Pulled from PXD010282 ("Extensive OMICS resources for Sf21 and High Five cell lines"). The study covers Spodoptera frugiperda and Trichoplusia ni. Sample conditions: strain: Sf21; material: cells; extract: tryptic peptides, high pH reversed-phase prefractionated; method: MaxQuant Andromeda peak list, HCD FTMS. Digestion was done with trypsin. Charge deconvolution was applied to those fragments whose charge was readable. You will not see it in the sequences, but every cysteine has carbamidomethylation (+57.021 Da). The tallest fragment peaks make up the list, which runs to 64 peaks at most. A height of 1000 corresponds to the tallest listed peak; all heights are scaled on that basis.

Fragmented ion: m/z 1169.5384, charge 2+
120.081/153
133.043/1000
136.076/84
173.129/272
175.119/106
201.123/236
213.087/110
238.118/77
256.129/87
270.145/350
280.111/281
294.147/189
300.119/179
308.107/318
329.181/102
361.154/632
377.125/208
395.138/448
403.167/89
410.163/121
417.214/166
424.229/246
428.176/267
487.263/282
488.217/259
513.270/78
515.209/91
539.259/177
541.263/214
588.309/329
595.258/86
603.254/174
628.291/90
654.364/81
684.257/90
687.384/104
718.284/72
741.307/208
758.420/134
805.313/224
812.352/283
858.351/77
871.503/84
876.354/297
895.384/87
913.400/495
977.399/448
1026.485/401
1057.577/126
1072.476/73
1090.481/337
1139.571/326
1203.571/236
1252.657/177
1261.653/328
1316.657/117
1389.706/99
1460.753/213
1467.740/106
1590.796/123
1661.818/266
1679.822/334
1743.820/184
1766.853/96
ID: SLCFSPDSQLLLTASDDGHM(ox)K
Certainty: 0.99
Also possible: none in contention
Mods: oxidation on M20
Chemical formula: C98H156N26O36S2
Calculated mass: 2337.0617 Da
Precursor error: +0.2 ppm
Intensity explained: 65%
Bonds covered: 12 of 20
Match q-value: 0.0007
Neutral mass: 2337.062 Da
Order not fixed by the main ion series: S1-L2, F4-S5, P6-Q9, D17-H19, M20-K21
Ions assigned:
- 120.08: F immonium
- 133.04: C(cam) immonium
- 173.13: a2
- 201.12: b2
- 294.15: y2
- 300.12: int. SPD
- 329.18: int. SQL
- 361.15: b3
- 377.13: int. CFS-H2O
- 395.14: int. CFS
- 424.23: y4-CH4SO
- 428.18: int. PDSQ
- 539.26: y5-CH4SO
- 541.26: int. PDSQL
- 595.26: b5
- 603.25: y5
- 718.28: y6
- 805.31: y7
- 812.35: y8-CH4SO
- 858.35: y8-H2O
- 876.35: y8
- 913.40: y9-CH4SO
- 977.40: y9
- 1026.49: y10-CH4SO
- 1072.48: y10-H2O
- 1090.48: y10
- 1139.57: y11-CH4SO
- 1203.57: y11
- 1252.66: y12-CH4SO
- 1316.66: y12
- 1467.74: y14-CH4SO
- 1679.82: y16-CH4SO
- 1743.82: y16
- 1766.85: y17-CH4SO